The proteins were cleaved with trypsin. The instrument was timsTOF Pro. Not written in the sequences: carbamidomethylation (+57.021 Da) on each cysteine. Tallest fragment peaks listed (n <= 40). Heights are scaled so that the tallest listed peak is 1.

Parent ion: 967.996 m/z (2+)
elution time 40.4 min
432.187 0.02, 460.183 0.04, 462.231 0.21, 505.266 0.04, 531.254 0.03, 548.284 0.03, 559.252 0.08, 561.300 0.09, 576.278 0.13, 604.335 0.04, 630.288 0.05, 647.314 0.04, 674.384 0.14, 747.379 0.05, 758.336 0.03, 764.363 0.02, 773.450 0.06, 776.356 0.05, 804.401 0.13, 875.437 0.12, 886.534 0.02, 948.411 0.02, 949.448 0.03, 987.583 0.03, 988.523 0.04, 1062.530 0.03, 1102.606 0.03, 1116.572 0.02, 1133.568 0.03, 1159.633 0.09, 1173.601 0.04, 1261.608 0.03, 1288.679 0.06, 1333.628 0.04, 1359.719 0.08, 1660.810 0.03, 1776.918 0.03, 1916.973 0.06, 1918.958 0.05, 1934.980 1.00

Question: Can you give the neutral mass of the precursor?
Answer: 1933.977 Da [(m/z − 1.00728) × 2].

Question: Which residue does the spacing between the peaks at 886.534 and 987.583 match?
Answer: The step is 101.049; threonine (T) has residue mass 101.048 and matches it.

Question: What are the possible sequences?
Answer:
1. TGFGNVAEGDTLVLVGETR	99%

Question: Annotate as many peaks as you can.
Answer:
460.183 → b5-NH3+
462.231 → y4+
548.284 → a6+
559.252 → b6-NH3+
561.300 → y5+
576.278 → b6+
630.288 → b7-NH3+
647.314 → b7+
674.384 → y6+
773.450 → y7+
776.356 → b8+
886.534 → y8+
948.411 → b10+
987.583 → y9+
1102.606 → y10+
1159.633 → y11+
1261.608 → b13+
1288.679 → y12+
1359.719 → y13+
1776.918 → y17+
1934.980 → prec+